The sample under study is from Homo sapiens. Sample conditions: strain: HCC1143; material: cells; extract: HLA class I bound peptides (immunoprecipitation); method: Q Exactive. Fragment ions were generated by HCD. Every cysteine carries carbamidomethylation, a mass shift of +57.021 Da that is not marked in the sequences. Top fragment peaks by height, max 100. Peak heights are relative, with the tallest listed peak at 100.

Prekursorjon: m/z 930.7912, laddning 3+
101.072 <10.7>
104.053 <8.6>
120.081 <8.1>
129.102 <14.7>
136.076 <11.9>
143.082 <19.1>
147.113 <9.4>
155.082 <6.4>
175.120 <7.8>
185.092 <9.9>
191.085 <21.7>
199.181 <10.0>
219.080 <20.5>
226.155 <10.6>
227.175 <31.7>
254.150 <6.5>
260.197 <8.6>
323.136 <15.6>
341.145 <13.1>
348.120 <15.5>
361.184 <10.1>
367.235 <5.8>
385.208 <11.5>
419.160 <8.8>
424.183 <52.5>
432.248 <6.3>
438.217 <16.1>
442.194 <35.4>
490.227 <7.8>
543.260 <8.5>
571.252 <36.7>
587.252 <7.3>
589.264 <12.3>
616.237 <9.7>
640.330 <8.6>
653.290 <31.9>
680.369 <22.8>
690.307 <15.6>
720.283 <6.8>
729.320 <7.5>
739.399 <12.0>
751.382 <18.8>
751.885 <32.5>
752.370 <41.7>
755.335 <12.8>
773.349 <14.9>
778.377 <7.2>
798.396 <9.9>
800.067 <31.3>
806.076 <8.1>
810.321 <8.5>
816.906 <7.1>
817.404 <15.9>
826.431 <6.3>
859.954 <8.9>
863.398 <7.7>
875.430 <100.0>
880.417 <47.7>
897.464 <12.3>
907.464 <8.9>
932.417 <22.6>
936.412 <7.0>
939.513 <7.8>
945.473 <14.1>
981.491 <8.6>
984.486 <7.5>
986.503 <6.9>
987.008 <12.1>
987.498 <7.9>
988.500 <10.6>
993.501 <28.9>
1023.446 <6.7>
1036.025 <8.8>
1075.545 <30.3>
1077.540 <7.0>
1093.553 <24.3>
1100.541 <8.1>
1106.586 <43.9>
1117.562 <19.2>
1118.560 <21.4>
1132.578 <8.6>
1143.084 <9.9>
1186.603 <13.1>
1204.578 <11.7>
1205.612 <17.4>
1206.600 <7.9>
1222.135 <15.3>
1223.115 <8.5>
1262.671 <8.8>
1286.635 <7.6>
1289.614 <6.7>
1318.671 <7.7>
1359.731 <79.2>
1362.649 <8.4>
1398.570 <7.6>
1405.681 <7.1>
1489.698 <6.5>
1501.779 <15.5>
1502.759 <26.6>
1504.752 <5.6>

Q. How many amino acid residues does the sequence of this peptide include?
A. 27 residues long.

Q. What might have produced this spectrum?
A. SMEASVDVSAPKVEADVSLPSMQGDLK, confident

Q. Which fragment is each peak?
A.
imm(Q) 101.07
imm(M) 104.05
y(1)-H2O+ 129.10
y(1)+ 147.11
a(2)+ 191.09
b(2)+ 219.08
y(2)+ 260.20
b(3)+ 348.12
int SLPS 385.21
b(4)+ 419.16
y(4)+ 432.25
y(8)++ 438.22
b(6)-H2O+ 587.25
int PSMQGD 616.24
int PKVEAD 640.33
b(7)+ 720.28
y(7)+ 778.38
y(8)+ 875.43
y(17)++ 907.46
y(19)++ 986.50
y(19)++ isotope 987.01
y(9)+ 988.50
y(20)++ 1036.03
y(10)+ 1075.55
y(21)++ 1093.55
y(22)++ 1143.08
y(23)++ 1186.60
y(24)++ 1222.14
y(25)++ 1286.64
y(14)+ 1489.70